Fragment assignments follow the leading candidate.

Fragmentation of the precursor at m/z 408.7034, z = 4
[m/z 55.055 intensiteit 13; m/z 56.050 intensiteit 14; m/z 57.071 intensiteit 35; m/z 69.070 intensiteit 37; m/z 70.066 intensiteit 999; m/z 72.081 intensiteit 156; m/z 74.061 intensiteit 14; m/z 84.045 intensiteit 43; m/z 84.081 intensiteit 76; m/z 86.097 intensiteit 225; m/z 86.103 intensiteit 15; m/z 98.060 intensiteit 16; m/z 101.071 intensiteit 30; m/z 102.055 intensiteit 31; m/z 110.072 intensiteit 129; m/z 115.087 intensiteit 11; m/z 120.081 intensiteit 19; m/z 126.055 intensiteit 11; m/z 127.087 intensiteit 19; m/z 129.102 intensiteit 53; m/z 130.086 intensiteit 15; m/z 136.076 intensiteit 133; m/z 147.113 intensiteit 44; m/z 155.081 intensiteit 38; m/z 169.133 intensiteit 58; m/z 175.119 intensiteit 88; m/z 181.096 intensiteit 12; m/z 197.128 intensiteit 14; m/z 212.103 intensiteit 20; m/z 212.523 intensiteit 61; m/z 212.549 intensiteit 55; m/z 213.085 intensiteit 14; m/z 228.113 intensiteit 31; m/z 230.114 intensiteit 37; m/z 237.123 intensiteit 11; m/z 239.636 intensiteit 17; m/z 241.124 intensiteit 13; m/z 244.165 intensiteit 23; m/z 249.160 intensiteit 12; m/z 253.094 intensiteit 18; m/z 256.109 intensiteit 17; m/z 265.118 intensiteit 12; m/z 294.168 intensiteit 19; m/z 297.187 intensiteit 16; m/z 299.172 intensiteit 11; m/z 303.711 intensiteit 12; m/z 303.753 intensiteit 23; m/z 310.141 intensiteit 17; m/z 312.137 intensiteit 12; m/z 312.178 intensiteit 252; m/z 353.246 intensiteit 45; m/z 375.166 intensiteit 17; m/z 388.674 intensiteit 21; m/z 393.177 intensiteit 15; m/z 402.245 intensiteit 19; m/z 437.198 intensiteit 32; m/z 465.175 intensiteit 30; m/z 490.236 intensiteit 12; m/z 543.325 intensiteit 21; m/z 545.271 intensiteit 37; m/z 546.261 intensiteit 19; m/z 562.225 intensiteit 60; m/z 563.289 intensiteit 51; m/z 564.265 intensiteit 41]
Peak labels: 175.119: y1 +R | 312.178: y2 +H | 564.265: y4 +HD | 388.674: y6²⁺ +PD | 437.198: y7²⁺ +P | 230.114: b2 +QT | 393.177: b3 +Y | 563.289: b5 +IG | 294.168: y2-H2O | 212.103: b2-H2O | 213.085: b2-NH3 | 375.166: b3-H2O | 545.271: b5-H2O | 546.261: b5-NH3 | 101.071: a1 | 127.087: int. GP-CO | 155.081: int. GP | 169.133: int. PV-CO | 197.128: int. PV | 237.123: int. TY-CO | 253.094: int. DH | 265.118: int. TY | 310.141: int. PPD | 465.175: int. PDHD | 562.225: int. PPDHD | 70.066: imm(P) | 72.081: imm(V) | 74.061: imm(T) | 84.045: imm(Q-NH3) | 86.097: imm(L/I) | 110.072: imm(H) | 136.076: imm(Y)
Proposed peptide: QTYIGPVPPDHDHR, probability 99%
Mods: none
Theoretical neutral mass: 1630.7852 Da
Precursor mass error: -0.4 ppm
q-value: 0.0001
Neutral mass: 1630.784 Da

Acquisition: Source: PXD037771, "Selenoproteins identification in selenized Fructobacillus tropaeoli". Source species: Fructobacillus tropaeoli. Recorded for this sample: strain: CRL 2034; material: cell-free extract; medium: MRSf; time: 24 h growth; extract: size-exclusion chromatography selenium peak fraction, trypsin digest. The peptides result from digestion with trypsin. Note that the data were acquired on Q Exactive HF with HCD fragmentation.